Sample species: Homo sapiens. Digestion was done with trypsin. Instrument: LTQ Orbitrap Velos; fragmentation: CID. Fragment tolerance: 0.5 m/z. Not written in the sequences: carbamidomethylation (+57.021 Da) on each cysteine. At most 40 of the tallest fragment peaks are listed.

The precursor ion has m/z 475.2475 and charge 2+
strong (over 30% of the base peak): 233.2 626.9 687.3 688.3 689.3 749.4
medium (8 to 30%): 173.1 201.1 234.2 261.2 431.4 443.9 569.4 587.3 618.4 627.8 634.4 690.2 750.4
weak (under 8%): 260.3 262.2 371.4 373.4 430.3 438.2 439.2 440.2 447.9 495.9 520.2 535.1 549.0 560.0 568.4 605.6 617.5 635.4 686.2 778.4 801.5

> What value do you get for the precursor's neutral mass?
Take the m/z, subtract 1.00728, multiply what remains by 2, and you get 948.480 Da.

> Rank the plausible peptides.
SLDNFFAK[+8.0142]
Estimated confidence: very high
Alternative assignments: none

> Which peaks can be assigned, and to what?
749.4 y6, 750.4 y6 iso1, 173.1 a2, 201.1 b2, 634.4 y5, 520.2 y4, 373.4 y3, 430.3 b4, 635.4 y5 iso1, 778.4 b7-17